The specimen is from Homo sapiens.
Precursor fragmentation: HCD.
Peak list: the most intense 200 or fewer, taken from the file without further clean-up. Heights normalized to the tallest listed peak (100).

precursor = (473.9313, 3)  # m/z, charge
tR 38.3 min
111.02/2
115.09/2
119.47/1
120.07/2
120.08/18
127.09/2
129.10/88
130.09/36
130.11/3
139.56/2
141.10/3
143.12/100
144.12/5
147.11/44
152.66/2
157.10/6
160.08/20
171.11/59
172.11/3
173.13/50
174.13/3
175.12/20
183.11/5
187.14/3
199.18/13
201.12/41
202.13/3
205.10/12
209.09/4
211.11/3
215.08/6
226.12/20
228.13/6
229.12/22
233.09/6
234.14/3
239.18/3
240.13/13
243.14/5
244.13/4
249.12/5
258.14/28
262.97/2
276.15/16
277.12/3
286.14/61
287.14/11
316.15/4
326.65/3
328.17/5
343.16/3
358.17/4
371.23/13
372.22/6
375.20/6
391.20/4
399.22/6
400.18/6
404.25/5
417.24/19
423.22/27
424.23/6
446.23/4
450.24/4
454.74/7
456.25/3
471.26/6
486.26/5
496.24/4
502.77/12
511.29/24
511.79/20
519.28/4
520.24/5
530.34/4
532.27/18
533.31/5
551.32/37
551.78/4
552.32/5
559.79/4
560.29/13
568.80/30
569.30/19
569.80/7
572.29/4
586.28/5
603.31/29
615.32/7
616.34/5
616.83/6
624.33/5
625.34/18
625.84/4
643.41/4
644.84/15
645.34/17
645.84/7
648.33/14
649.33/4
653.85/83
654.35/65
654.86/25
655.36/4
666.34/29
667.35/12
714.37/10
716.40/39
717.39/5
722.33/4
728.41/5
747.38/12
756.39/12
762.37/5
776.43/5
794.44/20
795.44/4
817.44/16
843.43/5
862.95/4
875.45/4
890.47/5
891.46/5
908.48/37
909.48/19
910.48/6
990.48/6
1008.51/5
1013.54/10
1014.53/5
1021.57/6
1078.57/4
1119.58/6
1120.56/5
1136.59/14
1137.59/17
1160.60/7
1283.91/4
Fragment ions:
y1 147.11
y2 276.15
y3 423.22
y4 551.32
y5 666.34
y6 794.44
y7 908.48
y7 2+ 454.74
y8 1021.57
y8 2+ 511.29
y9 1136.59
y9 2+ 568.80
y10 2+ 625.34
y11 2+ 653.85
b2 171.11
b4 399.22
y1-H2O 129.10
y1-NH3 130.09
y2-H2O 258.14
y4-H2O 533.31
y5-H2O 648.33
y6-H2O 776.43
y7-H2O 890.47
y7-NH3 891.46
y7-NH3 2+ 446.23
y8-NH3 2+ 502.77
y9-NH3 1119.58
y9-H2O 2+ 559.79
y9-NH3 2+ 560.29
y10-H2O 2+ 616.34
y10-NH3 2+ 616.83
y11-H2O 2+ 644.84
y11-NH3 2+ 645.34
a2 143.12
a4 371.23
int(ID-CO) 201.12
int(LN) 228.13
int(ID) 229.12
int(NK) 243.14
int(KD) 244.13
int(FE-CO) 249.12
int(FE) 277.12
int(GID) 286.14
int(DLN) 343.16
int(NKD) 358.17
int(KDK) 372.22
int(DKF) 391.20
int(DLNK) 471.26
int(NKDK) 486.26
int(DKFE) 520.24
immonium F 120.08
y1-H2O 13C 130.11
a2 13C 144.12
b2 13C 172.11
int(ID-CO) 13C 202.13
int(GID) 13C 287.14
y3 13C 424.23
y8 2+ 13C 511.79
y4 13C 552.32
y9 2+ 13C 569.30
y9 2+ 13C2 569.80
y11-NH3 2+ 13C 645.84
y5-H2O 13C 649.33
y11 2+ 13C 654.35
y11 2+ 13C2 654.86
y11 2+ 13C3 655.36
y5 13C 667.35
y6 13C 795.44
y7 13C 909.48
y7 13C2 910.48
y9 13C 1137.59
Peptide: IGIDLNKDKFEK - 0.99
Formula: C64H106N16O20; Precursor error: -3.4 ppm; Share of listed intensity explained: 71%; Bonds covered: 11 of 11; Species: Homo sapiens; Measured neutral mass: 1418.772 Da